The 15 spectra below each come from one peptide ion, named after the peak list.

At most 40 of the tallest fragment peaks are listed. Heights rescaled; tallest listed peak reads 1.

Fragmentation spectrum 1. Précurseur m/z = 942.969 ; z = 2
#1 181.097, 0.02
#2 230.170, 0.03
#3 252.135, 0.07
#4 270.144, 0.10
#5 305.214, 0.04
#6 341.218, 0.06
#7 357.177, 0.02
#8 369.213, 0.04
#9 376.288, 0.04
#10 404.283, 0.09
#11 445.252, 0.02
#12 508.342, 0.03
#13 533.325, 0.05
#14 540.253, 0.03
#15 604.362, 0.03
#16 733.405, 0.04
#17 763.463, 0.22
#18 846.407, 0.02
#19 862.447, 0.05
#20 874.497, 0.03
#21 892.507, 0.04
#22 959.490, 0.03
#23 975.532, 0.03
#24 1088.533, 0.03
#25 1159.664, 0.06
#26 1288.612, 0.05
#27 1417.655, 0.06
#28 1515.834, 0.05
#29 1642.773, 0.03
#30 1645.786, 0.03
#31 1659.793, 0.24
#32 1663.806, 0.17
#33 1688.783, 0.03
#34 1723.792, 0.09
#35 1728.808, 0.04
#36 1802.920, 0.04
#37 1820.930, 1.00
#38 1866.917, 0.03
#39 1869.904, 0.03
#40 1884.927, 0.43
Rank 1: (tmtpro)-VEAEELSGSM(ox)SGGVGR (90%)
Intensity explained: 29%; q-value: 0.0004; Protein match: Lamin-B2 (LOC103051542, A0A9F5JBS4); Protein's organism: Python bivittatus
Assigned peaks: y5 at 445.252 | b1 at 404.283 | b2 at 533.325 | b3 at 604.362 | b4 at 733.405 | b5 at 862.447 | b6 at 975.532 | y10-CH4SO at 846.407 | y11-CH4SO at 959.490 | y12-CH4SO at 1088.533 | y14-CH4SO at 1288.612 | y15-CH4SO at 1417.655 | a1 at 376.288 | precursor at 1884.927 | intact tag at 305.214

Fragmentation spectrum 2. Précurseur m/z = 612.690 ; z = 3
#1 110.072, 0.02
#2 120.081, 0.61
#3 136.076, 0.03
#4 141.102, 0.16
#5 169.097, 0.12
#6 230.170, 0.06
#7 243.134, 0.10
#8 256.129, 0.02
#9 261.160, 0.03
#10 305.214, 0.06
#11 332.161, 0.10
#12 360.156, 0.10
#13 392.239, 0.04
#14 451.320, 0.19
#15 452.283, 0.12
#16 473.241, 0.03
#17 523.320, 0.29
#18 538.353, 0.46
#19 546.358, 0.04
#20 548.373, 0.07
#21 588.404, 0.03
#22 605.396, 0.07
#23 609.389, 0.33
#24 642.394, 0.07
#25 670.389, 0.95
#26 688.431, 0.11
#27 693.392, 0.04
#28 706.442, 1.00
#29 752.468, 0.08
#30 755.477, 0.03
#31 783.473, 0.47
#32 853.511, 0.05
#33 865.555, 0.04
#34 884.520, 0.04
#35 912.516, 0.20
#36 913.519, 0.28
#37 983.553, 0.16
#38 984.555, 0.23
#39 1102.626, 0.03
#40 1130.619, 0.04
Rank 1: (tmtpro)-FAFLEAFPASK(tmtpro) (99%)
Intensity explained: 81%; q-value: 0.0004; Protein match: ER membrane protein complex subunit 1 (EMC1, A0A9F2R5J4); Protein's organism: Python bivittatus
Assigned peaks: y1 at 451.320 | y2 at 538.353 | y3 at 609.389 | y4 at 706.442 | y5 at 853.511 | b1 at 452.283 | b2 at 523.320 | b3 at 670.389 | b4 at 783.473 | b5 at 912.516 | b6 at 983.553 | b7 at 1130.619 | y4-H2O at 688.431 | a3 at 642.394 | a4 at 755.477 | a5 at 884.520 | a7 at 1102.626 | int(PA-CO) at 141.102 | int(PA) at 169.097 | int(LE) at 243.134 | int(PAS) at 256.129 | int(FL) at 261.160 | immonium F at 120.081 | intact tag at 305.214

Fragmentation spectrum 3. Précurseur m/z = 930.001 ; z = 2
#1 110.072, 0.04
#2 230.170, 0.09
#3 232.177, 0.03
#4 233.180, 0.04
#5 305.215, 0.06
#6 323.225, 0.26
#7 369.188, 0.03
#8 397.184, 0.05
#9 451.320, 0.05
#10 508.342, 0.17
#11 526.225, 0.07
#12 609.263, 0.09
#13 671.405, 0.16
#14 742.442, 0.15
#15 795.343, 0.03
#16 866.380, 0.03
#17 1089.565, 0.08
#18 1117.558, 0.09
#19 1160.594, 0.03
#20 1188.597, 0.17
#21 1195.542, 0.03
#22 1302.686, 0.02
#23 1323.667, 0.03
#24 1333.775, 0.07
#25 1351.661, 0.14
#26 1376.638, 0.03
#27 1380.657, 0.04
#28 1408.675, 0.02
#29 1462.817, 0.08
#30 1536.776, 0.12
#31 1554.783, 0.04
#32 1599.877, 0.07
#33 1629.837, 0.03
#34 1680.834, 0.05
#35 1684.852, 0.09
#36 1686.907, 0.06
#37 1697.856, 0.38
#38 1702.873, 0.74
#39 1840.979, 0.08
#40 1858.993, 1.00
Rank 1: (tmtpro)-ATSHETWAYGK(tmtpro) (90%)
Intensity explained: 45%; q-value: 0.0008; Protein match: Alpha-actinin-2 (LOC103049266, A0A9F2WJN7); Protein's organism: Python bivittatus
Assigned peaks: y1 at 451.320 | y2 at 508.342 | y3 at 671.405 | y4 at 742.442 | b7 at 1117.558 | b8 at 1188.597 | b9 at 1351.661 | b10 at 1408.675 | a7 at 1089.565 | a8 at 1160.594 | a9 at 1323.667 | precursor at 1858.993 | immonium H at 110.072 | intact tag at 305.215

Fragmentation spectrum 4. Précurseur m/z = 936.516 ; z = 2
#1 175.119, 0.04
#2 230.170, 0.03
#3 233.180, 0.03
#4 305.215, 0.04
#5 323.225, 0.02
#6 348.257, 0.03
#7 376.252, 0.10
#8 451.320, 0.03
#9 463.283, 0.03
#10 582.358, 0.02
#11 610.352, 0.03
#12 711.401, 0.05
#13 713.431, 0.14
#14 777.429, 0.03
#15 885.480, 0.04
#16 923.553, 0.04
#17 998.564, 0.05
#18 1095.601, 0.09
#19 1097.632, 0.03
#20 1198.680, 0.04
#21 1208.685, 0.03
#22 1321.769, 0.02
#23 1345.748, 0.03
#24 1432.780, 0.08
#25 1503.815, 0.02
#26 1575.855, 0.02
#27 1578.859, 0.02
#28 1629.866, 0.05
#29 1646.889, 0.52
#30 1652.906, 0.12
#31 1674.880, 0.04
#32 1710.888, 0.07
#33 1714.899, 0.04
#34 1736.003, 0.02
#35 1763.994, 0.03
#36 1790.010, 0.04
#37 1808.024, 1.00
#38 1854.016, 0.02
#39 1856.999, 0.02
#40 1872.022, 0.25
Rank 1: (tmtpro)-ASFTVLGDILGTAM(ox)R (99%)
Intensity explained: 36%; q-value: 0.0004; Protein match: Ovostatin-like isoform X1 (LOC103050633, A0A9F3QRM0); Protein's organism: Python bivittatus
Assigned peaks: y1 at 175.119 | y7 at 777.429 | b1 at 376.252 | b2 at 463.283 | b3 at 610.352 | b4 at 711.401 | b6 at 923.553 | b8 at 1095.601 | b9 at 1208.685 | b10 at 1321.769 | y7-CH4SO at 713.431 | y9-CH4SO at 885.480 | y10-CH4SO at 998.564 | y11-CH4SO at 1097.632 | y12-CH4SO at 1198.680 | y13-CH4SO at 1345.748 | y14-CH4SO at 1432.780 | a1 at 348.257 | a3 at 582.358 | precursor at 1872.022 | intact tag at 305.215

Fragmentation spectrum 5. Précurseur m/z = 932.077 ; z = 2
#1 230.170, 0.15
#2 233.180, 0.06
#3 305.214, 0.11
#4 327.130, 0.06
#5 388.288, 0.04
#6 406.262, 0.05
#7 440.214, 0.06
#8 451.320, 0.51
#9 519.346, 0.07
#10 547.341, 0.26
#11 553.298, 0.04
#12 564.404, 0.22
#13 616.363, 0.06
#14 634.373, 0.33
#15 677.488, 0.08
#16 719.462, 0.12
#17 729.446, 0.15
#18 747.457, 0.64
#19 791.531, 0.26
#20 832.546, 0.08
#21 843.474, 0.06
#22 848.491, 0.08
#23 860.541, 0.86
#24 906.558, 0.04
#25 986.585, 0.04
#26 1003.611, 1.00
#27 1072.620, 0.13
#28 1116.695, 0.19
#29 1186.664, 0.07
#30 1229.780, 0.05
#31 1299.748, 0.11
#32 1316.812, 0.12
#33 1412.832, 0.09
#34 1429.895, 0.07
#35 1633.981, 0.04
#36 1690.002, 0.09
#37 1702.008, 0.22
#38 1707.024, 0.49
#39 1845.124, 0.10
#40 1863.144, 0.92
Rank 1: (tmtpro)-EISLLPDNLLK(tmtpro) (99%)
Intensity explained: 84%; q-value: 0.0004; Protein match: Protein-serine/threonine kinase (PDK1, A0A9F2QYX7); Protein's organism: Python bivittatus
Assigned peaks: y1 at 451.320 | y2 at 564.404 | y3 at 677.488 | y4 at 791.531 | y5 at 906.558 | y6 at 1003.611 | y7 at 1116.695 | y8 at 1229.780 | y9 at 1316.812 | y10 at 1429.895 | b2 at 547.341 | b3 at 634.373 | b4 at 747.457 | b5 at 860.541 | b7 at 1072.620 | b8 at 1186.664 | b9 at 1299.748 | b10 at 1412.832 | y6-NH3 at 986.585 | b3-H2O at 616.363 | b4-H2O at 729.446 | a1 at 406.262 | a2 at 519.346 | a4 at 719.462 | a5 at 832.546 | precursor at 1863.144 | int(PDN) at 327.130 | int(LPDN) at 440.214 | int(PDNLL) at 553.298 | intact tag at 305.214

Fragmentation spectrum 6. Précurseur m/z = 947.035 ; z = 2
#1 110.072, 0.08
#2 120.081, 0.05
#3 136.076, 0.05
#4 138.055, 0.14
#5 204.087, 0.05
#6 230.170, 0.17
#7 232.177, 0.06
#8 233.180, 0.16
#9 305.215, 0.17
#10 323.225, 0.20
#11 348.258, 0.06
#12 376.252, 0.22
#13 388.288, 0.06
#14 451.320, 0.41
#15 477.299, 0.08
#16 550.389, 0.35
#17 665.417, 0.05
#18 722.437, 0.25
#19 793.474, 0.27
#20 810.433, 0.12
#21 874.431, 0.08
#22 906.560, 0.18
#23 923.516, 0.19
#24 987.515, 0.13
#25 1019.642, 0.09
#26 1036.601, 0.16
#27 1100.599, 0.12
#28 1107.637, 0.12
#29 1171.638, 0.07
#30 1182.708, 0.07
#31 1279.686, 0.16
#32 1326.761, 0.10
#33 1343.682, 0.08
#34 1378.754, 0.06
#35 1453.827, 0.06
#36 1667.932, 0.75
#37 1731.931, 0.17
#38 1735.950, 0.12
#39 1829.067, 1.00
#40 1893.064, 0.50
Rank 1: (tmtpro)-ATM(ox)SYLLAGDVK(tmtpro) (99%)
Intensity explained: 57%; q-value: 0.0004; Protein match: Tetratricopeptide repeat protein 19, mitochondrial (TTC19, A0A9F2R3G4); Protein's organism: Python bivittatus
Assigned peaks: y1 at 451.320 | y2 at 550.389 | y3 at 665.417 | y4 at 722.437 | y5 at 793.474 | y6 at 906.560 | y7 at 1019.642 | y8 at 1182.708 | b1 at 376.252 | b2 at 477.299 | b5 at 874.431 | b6 at 987.515 | b7 at 1100.599 | b8 at 1171.638 | b10 at 1343.682 | y11-CH4SO at 1453.827 | b5-CH4SO at 810.433 | b6-CH4SO at 923.516 | b7-CH4SO at 1036.601 | b8-CH4SO at 1107.637 | b10-CH4SO at 1279.686 | b11-CH4SO at 1378.754 | a1 at 348.258 | precursor at 1893.064 | immonium Y at 136.076 | intact tag at 305.215

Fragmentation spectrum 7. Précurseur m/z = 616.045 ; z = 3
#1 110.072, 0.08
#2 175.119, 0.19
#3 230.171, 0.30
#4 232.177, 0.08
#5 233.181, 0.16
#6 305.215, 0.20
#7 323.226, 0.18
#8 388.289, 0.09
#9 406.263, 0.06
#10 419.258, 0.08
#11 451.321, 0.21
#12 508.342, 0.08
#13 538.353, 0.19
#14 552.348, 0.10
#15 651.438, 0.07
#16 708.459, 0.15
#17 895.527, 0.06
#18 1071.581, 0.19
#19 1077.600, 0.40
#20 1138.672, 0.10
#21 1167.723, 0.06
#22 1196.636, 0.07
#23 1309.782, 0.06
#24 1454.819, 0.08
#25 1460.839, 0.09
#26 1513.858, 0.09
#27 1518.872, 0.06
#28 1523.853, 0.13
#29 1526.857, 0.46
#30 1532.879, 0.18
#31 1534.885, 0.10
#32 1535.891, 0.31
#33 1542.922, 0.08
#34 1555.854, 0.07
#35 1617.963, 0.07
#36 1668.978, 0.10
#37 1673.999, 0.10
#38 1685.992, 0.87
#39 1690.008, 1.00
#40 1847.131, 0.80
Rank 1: (tmtpro)-TNK(tmtpro)GEGLSK(tmtpro) (90%)
Intensity explained: 14%; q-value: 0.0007; Protein match: Hematopoietic progenitor cell antigen CD34 (CD34, A0A9F2NIE5); Protein's organism: Python bivittatus
Assigned peaks: y1 at 451.321 | y2 at 538.353 | y3 at 651.438 | y4 at 708.459 | y5^2 at 419.258 | b1 at 406.263 | b5 at 1138.672 | intact tag at 305.215

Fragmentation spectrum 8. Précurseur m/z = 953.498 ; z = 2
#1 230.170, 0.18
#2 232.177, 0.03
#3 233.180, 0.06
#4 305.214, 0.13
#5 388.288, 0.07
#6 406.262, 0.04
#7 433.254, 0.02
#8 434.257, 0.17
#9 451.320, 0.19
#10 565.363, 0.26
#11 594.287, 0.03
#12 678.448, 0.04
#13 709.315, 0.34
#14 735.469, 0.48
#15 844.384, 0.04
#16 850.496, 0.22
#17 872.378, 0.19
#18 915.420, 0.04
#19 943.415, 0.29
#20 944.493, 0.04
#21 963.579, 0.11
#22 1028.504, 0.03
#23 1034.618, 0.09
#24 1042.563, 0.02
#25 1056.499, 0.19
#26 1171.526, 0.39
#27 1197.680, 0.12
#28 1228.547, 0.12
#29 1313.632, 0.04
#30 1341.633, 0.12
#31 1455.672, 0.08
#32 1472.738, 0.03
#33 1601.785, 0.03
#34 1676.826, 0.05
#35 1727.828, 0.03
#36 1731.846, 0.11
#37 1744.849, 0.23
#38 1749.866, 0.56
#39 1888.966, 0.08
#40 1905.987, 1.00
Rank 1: (tmtpro)-EC(cam)DYAIDGINK(tmtpro) (99%)
Intensity explained: 77%; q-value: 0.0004; Protein match: Talin-2 isoform X1 (TLN2, A0A9F2NHH7); Protein's organism: Python bivittatus
Assigned peaks: y1 at 451.320 | y2 at 565.363 | y3 at 678.448 | y4 at 735.469 | y5 at 850.496 | y6 at 963.579 | y7 at 1034.618 | y8 at 1197.680 | y10 at 1472.738 | b1 at 434.257 | b2 at 594.287 | b3 at 709.315 | b4 at 872.378 | b5 at 943.415 | b6 at 1056.499 | b7 at 1171.526 | b8 at 1228.547 | b9 at 1341.633 | b10 at 1455.672 | a1 at 406.262 | a4 at 844.384 | a5 at 915.420 | a6 at 1028.504 | a9 at 1313.632 | precursor-H2O^2 at 944.493 | precursor at 1905.987 | intact tag at 305.214

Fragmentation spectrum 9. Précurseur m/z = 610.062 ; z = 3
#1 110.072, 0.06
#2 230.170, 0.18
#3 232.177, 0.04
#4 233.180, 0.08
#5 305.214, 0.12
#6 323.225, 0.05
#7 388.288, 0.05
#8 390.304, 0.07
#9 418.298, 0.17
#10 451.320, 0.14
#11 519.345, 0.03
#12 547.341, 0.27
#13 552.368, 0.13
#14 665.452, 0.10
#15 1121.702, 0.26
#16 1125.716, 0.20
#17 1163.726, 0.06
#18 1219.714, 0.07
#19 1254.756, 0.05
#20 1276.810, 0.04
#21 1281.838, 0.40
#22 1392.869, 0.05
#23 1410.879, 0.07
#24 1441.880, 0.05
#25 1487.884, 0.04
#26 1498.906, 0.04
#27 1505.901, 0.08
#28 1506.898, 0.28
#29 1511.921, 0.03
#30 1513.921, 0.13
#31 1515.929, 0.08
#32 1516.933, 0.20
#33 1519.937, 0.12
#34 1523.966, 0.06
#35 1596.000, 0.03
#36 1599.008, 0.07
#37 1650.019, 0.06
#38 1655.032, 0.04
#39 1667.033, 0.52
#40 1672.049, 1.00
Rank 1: (tmtpro)-LEPSK(tmtpro)ITK(tmtpro) (99%)
Intensity explained: 30%; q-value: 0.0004; Protein match: ATP synthase subunit alpha (ATP5F1A, A0A9F2WLS9); Protein's organism: Python bivittatus
Assigned peaks: y1 at 451.320 | y2 at 552.368 | y3 at 665.452 | y6 at 1281.838 | y7 at 1410.879 | b1 at 418.298 | b2 at 547.341 | b5 at 1163.726 | b6 at 1276.810 | y7-H2O at 1392.869 | a1 at 390.304 | a2 at 519.345 | intact tag at 305.214

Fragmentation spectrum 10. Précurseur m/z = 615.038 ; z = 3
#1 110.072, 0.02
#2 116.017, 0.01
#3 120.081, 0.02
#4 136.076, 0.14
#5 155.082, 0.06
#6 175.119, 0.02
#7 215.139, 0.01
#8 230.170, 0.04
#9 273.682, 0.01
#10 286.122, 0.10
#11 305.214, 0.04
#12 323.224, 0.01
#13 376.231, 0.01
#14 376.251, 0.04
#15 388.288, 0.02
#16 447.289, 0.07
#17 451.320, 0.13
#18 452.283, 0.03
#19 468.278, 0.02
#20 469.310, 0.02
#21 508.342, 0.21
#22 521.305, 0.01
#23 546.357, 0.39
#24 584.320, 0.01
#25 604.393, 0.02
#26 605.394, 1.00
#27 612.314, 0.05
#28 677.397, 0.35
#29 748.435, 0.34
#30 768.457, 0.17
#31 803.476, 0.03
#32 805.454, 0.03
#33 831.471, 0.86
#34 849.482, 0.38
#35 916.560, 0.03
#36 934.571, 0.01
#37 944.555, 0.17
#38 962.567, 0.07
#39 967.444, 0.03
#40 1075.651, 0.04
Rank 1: (tmtpro)-AAVMATLLYPGK(tmtpro) (99%)
Intensity explained: 89%; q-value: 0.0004; Protein match: Methylthioribulose-1-phosphate dehydratase (APIP, A0A9F2KWJ5); Protein's organism: Python bivittatus
Assigned peaks: y1 at 451.320 | y2 at 508.342 | y3 at 605.394 | y4 at 768.457 | b1 at 376.251 | b2 at 447.289 | b3 at 546.357 | b4 at 677.397 | b5 at 748.435 | b6 at 849.482 | b7 at 962.567 | b8 at 1075.651 | b6-H2O at 831.471 | b7-H2O at 944.555 | a7 at 934.571 | int(PG) at 155.082 | int(TL) at 215.139 | immonium Y at 136.076 | intact tag at 305.214

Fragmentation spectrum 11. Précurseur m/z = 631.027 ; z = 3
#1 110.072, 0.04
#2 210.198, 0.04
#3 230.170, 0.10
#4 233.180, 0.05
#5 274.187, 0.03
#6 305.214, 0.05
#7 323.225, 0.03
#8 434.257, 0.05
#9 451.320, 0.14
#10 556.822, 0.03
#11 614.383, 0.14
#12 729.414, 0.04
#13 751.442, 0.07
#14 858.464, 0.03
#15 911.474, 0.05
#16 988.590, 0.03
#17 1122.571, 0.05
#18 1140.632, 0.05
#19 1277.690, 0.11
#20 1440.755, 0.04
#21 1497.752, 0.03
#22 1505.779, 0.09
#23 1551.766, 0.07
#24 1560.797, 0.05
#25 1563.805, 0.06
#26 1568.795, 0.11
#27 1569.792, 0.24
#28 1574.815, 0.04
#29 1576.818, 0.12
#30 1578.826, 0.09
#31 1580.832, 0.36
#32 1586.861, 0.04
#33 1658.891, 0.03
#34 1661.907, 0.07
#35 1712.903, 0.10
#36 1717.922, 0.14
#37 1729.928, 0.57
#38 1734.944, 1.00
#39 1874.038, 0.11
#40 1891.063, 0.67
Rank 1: (tmtpro)-EK(tmtpro)NC(cam)HYK(tmtpro) (90%)
Intensity explained: 28%; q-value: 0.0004; Protein match: Tetraspanin (CD81, A0A9F2N2J8); Protein's organism: Python bivittatus
Assigned peaks: y1 at 451.320 | y2 at 614.383 | y3 at 751.442 | y4 at 911.474 | y6^2 at 729.414 | b1 at 434.257 | b4 at 1140.632 | b5 at 1277.690 | b6 at 1440.755 | precursor at 1891.063 | immonium H at 110.072 | intact tag at 305.214

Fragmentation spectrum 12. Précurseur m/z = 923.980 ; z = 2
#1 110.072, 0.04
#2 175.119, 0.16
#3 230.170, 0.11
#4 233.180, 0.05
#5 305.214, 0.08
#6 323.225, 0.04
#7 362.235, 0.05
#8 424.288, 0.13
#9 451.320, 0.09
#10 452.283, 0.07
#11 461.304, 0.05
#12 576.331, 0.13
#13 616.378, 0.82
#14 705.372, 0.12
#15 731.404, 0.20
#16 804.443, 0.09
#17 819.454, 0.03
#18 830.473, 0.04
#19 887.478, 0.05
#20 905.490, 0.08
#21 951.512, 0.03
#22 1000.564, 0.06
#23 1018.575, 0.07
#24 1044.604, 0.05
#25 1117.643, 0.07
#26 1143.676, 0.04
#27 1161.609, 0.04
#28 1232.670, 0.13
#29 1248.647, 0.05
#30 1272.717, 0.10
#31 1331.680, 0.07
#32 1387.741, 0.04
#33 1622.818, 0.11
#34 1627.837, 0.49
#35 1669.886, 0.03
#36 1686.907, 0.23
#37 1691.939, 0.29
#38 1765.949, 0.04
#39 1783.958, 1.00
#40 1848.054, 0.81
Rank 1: (tmtpro)-FM(ox)SSIEVITSQER (90%)
Intensity explained: 10%; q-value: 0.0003; Protein match: Sodium/calcium exchanger 1 (LOC103054185, A0A9F5MW07); Protein's organism: Python bivittatus
Assigned peaks: y1 at 175.119 | y10 at 1161.609 | y11 at 1248.647 | b1 at 452.283 | y12-CH4SO at 1331.680 | b6-CH4SO at 951.512 | a1 at 424.288 | intact tag at 305.214

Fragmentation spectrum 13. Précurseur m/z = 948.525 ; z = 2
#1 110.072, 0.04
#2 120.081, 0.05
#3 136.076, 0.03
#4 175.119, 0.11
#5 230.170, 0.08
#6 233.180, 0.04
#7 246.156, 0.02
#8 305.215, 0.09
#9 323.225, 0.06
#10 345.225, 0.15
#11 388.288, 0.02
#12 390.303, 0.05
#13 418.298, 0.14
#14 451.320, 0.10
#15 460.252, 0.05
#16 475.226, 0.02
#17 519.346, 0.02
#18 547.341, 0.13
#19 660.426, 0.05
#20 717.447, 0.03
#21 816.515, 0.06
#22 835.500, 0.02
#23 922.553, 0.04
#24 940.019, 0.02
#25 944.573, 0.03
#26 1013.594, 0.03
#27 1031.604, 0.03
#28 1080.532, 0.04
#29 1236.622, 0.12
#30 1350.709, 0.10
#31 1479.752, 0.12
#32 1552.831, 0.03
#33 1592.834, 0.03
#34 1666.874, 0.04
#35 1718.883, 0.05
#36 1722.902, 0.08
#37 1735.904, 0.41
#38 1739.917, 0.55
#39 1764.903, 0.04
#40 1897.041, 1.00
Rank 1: (tmtpro)-LEIGVQSIYEDVAR (99%)
Intensity explained: 29%; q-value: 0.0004; Protein match: Elongator complex protein 3 (ELP3, A0A9F2R3V5); Protein's organism: Python bivittatus
Assigned peaks: y1 at 175.119 | y2 at 246.156 | y3 at 345.225 | y4 at 460.252 | y9 at 1080.532 | y11 at 1236.622 | b1 at 418.298 | b2 at 547.341 | b3 at 660.426 | b4 at 717.447 | b5 at 816.515 | b6 at 944.573 | b7 at 1031.604 | b7-H2O at 1013.594 | a1 at 390.303 | a2 at 519.346 | immonium Y at 136.076 | intact tag at 305.215

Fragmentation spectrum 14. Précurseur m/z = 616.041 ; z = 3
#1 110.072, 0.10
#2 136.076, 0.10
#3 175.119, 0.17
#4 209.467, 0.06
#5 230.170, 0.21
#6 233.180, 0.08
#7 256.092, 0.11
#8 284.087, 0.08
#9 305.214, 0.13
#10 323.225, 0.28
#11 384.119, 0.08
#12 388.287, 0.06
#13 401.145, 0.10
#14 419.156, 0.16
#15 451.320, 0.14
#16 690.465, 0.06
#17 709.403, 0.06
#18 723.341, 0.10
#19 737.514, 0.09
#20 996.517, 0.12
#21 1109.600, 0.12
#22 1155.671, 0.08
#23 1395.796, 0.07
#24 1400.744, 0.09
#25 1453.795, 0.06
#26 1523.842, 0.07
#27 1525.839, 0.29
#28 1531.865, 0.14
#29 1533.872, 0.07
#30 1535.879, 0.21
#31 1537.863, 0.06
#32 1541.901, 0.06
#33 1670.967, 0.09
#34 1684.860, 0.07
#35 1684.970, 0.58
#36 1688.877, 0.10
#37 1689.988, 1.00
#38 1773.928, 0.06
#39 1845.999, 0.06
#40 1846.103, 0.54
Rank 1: (tmtpro)-K(tmtpro)IGTEEEK(tmtpro) (90%)
Intensity explained: 21%; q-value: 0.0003; Protein match: Eukaryotic translation initiation factor 3 subunit C (LOC103050361, A0A9F2KTP4); Protein's organism: Python bivittatus
Assigned peaks: y1 at 451.320 | y3 at 709.403 | y6 at 996.517 | y7 at 1109.600 | b1 at 737.514 | b7 at 1395.796 | precursor at 1846.103 | intact tag at 305.214

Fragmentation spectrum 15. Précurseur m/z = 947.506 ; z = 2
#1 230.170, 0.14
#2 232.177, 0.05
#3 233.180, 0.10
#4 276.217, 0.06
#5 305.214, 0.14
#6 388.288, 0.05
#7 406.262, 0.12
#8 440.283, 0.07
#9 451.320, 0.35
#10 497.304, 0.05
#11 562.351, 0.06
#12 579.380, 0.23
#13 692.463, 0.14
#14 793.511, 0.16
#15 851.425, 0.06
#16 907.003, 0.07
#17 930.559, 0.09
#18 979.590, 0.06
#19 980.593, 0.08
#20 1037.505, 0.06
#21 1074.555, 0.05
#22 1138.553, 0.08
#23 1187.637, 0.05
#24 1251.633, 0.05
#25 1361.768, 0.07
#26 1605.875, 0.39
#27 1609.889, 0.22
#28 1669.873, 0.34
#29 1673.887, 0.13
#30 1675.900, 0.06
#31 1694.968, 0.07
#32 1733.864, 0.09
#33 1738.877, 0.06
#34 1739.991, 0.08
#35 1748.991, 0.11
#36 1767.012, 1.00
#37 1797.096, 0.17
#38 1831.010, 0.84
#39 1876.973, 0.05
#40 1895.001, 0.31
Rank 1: (tmtpro)-TM(ox)M(ox)NTWTIQK(tmtpro) (99%)
Intensity explained: 23%; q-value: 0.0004; Protein match: Leucyl-cystinyl aminopeptidase (LNPEP, A0A9F2QXR8); Protein's organism: Python bivittatus
Assigned peaks: y1 at 451.320 | y2 at 579.380 | y3 at 692.463 | y4 at 793.511 | y5 at 979.590 | b1 at 406.262 | y2-NH3 at 562.351 | b5-CH4SO at 851.425 | b6-CH4SO at 1037.505 | b7-CH4SO at 1138.553 | b8-CH4SO at 1251.633 | intact tag at 305.214

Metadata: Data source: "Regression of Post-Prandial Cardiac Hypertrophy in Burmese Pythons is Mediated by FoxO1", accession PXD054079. This one is from Python bivittatus. The study asks how post-prandial cardiac hypertrophy in Burmese pythons regresses during fasting after a meal. Python ventricular tissue from several feeding timepoints (2 pythons per timepoint, 2 preparations per ventricle) was profiled by TMT-based proteomics alongside transcriptomics, and FoxO1 function was tested in cultured cardiomyocytes treated with post-fed python plasma. Proteins were digested with trypsin. The peptides were measured on Q Exactive HF-X. Charge deconvolution was applied to those fragments whose charge was readable.